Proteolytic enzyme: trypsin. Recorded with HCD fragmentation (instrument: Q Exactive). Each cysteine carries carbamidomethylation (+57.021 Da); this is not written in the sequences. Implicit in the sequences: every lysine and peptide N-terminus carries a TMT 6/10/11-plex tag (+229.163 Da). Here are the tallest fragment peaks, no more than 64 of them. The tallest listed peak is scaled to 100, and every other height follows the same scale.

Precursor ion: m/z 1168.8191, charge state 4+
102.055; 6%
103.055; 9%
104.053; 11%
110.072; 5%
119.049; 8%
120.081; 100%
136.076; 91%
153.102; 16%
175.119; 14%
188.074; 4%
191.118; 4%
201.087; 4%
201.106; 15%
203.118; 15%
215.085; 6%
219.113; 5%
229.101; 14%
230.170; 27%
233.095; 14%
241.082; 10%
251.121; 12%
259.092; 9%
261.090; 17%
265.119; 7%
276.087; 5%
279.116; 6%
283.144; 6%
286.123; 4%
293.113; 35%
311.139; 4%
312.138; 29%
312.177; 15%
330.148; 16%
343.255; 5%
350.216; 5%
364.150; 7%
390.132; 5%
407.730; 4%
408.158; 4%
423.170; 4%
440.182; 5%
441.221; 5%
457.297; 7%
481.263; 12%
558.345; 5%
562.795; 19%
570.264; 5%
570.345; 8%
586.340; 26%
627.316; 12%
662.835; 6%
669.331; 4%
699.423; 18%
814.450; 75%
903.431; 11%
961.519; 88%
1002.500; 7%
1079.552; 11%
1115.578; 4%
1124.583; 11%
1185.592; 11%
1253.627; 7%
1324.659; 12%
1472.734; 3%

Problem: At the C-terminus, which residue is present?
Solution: Arginine, symbol R.

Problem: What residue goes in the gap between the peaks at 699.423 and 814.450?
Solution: The peaks are 115.027 apart, matching aspartate (D) with residue mass 115.027.

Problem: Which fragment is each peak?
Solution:
- 175.119: y_1
- 312.177: y_2
- 441.221: y_3
- 570.264: y_4
- 669.331: y_5
- 903.431: y_7
- 1002.500: y_8
- 1115.578: y_9
- 1079.552: y_16++
- 1185.592: y_18++
- 343.255: b_1
- 457.297: b_2
- 586.340: b_3
- 699.423: b_4
- 814.450: b_5
- 961.519: b_6
- 1124.583: b_7
- 1253.627: b_8
- 1324.659: b_9
- 558.345: a_3
- 191.118: AF-CO internal
- 201.087: EA internal
- 201.106: PM-CO internal
- 215.085: MT-H2O internal
- 219.113: AF internal
- 229.101: PM internal
- 233.095: MT internal
- 241.082: EE-H2O internal
- 251.121: FM-CO internal
- 259.092: EE internal
- 261.090: ME internal
- 265.119: YE-CO internal
- 279.116: FM internal
- 283.144: FY-CO internal
- 293.113: YE internal
- 311.139: FY internal
- 312.138: PMT-H2O internal
- 330.148: PMT internal
- 364.150: YEA internal
- 390.132: MEE internal
- 408.158: FME internal
- 440.182: FYE internal
- 570.345: PDK internal
- 102.055: immonium E
- 104.053: immonium M
- 110.072: immonium H
- 120.081: immonium F
- 136.076: immonium Y
- 230.170: cleaved tag

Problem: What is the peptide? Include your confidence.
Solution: LNEIDFYEAFMEEPMTIPDKPNSEEEIVSFVEEHR, 0.99

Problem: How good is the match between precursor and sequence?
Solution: Referenced to the computed m/z of 1168.8183, the error is +0.6 ppm.

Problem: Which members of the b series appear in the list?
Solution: b1, b2, b3, b4, b5, b6, b7, b8 and b9.